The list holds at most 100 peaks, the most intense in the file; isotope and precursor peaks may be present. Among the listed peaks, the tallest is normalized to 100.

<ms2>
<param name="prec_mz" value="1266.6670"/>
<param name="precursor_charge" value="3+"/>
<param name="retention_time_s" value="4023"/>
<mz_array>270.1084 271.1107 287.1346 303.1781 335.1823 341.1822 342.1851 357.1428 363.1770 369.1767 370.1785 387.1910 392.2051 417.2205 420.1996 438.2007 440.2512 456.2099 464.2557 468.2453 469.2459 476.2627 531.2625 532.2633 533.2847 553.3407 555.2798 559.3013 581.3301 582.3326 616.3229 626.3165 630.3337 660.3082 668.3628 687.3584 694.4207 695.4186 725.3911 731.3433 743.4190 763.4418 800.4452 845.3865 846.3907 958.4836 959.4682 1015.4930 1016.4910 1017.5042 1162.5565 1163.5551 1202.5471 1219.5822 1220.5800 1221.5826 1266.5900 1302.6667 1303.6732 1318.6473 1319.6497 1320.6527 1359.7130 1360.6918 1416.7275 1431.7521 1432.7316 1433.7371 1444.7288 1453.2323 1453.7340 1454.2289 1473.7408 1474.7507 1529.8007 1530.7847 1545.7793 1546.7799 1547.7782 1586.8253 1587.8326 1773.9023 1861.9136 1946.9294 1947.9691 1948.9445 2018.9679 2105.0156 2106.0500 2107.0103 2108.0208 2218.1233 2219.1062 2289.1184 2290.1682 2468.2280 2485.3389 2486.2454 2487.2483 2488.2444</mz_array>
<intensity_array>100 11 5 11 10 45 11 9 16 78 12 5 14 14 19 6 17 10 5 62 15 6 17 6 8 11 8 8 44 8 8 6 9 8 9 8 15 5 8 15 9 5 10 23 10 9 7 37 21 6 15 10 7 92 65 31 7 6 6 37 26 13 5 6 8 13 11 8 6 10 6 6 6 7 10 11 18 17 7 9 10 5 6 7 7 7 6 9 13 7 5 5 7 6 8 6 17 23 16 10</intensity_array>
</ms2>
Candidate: LSPGDVVIIPAGH[Carbamidomethyl]PVAISASSNLNLVGFGINAENNQR
Est. probability: 50%
Competing matches: [Carbamidomethyl]-LSPGDVVIIPAGHPVAISASSNLNLVGFGINAENNQR (10%); something unlisted (40%)
Measured neutral mass: 3796.979 Da
Peak identities, taking the likeliest candidate: 270.1084: PGD internal; 271.1107: PGD internal isotope; 303.1781: y2; 357.1428: SPGD internal; 369.1767: PGDV internal; 370.1785: PGDV internal isotope; 417.2205: y3; 420.1996: PAGH[Carbamidomethyl] internal; 468.2453: PGDVV internal; 469.2459: PGDVV internal isotope; 531.2625: y4; 532.2633: y4 isotope; 581.3301: PGDVVI internal; 582.3326: PGDVVI internal isotope; 616.3229: PAGH[Carbamidomethyl]PV internal; 660.3082: y5; 668.3628: b7; 731.3433: y6; 763.4418: b8-H2O; 845.3865: y7; 846.3907: y7 isotope; 958.4836: y8; 1015.4930: y9; 1016.4910: y9 isotope; 1162.5565: y10; 1163.5551: y10 isotope; 1202.5471: y11-NH3; 1219.5822: y11; 1220.5800: y11 isotope; 1221.5826: y11 2nd isotope; 1318.6473: y12; 1319.6497: y12 isotope; 1320.6527: y12 2nd isotope; 1431.7521: y13; 1545.7793: y14; 1546.7799: y14 isotope; 1547.7782: y14 2nd isotope; 2105.0156: y20; 2218.1233: y21; 2468.2280: y24-NH3

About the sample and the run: The protease used was trypsin. Fragmented using HCD.